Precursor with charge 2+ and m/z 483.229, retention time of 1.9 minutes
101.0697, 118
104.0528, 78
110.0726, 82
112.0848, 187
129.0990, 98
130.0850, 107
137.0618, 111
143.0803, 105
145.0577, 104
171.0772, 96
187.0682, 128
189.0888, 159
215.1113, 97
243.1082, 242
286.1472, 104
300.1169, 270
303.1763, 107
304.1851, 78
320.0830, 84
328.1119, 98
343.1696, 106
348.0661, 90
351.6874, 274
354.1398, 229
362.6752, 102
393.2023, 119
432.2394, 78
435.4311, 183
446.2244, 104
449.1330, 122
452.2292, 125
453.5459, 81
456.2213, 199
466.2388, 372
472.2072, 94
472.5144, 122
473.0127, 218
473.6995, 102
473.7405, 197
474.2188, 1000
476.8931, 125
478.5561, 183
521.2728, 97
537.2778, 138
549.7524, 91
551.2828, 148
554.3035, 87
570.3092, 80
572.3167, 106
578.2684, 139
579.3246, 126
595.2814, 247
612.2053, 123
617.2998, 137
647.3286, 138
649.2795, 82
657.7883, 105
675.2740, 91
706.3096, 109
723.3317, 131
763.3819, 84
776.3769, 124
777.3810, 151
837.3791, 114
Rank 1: QNQEYQR (prob. 0.90)
Elemental formula: C39H60N14O15
Intensity explained: 32%
Cleavages seen: 5 of 6
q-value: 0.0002
Protein: Keratin, type I cytoskeletal 19 (KRT19, P08727)
Taxon: Homo sapiens
Assignments:
101.0697, 118 [a1]
104.0528, 78 [n/a]
110.0726, 82 [n/a]
112.0848, 187 [imm. R-NH3]
129.0990, 98 [n/a]
130.0850, 107 [n/a]
137.0618, 111 [n/a]
143.0803, 105 [n/a]
145.0577, 104 [n/a]
171.0772, 96 [n/a]
187.0682, 128 [n/a]
189.0888, 159 [n/a]
215.1113, 97 [a2]
243.1082, 242 [b2]
286.1472, 104 [y2-NH3]
300.1169, 270 [n/a]
303.1763, 107 [y2]
304.1851, 78 [n/a]
320.0830, 84 [n/a]
328.1119, 98 [n/a]
343.1696, 106 [a3]
348.0661, 90 [n/a]
351.6874, 274 [n/a]
354.1398, 229 [b3-NH3]
362.6752, 102 [n/a]
393.2023, 119 [n/a]
432.2394, 78 [n/a]
435.4311, 183 [n/a]
446.2244, 104 [n/a]
449.1330, 122 [n/a]
452.2292, 125 [n/a]
453.5459, 81 [n/a]
456.2213, 199 [n/a]
466.2388, 372 [y3]
472.2072, 94 [n/a]
472.5144, 122 [n/a]
473.0127, 218 [n/a]
473.6995, 102 [n/a]
473.7405, 197 [n/a]
474.2188, 1000 [prec-H2O^2]
476.8931, 125 [n/a]
478.5561, 183 [n/a]
521.2728, 97 [n/a]
537.2778, 138 [n/a]
549.7524, 91 [n/a]
551.2828, 148 [n/a]
554.3035, 87 [n/a]
570.3092, 80 [n/a]
572.3167, 106 [n/a]
578.2684, 139 [n/a]
579.3246, 126 [n/a]
595.2814, 247 [y4]
612.2053, 123 [n/a]
617.2998, 137 [n/a]
647.3286, 138 [n/a]
649.2795, 82 [n/a]
657.7883, 105 [n/a]
675.2740, 91 [n/a]
706.3096, 109 [y5-NH3]
723.3317, 131 [n/a]
763.3819, 84 [n/a]
776.3769, 124 [n/a]
777.3810, 151 [n/a]
837.3791, 114 [y6]

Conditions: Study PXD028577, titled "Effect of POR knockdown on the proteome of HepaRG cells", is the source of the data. Sample organism: Homo sapiens. Proteomic effects of CRISPR/Cas9-mediated POR knockdown in the human hepatic cell line HepaRG were studied. Two independent POR knockdown lines were compared with a vector control line using label-free LC-MS/MS, with three biological replicates each. Sample conditions: strain: HepaRG; material: differentiated HepaRG cells. Digestion: trypsin. The instrument in this experiment was 6550 iFunnel Q-TOF LC/MS.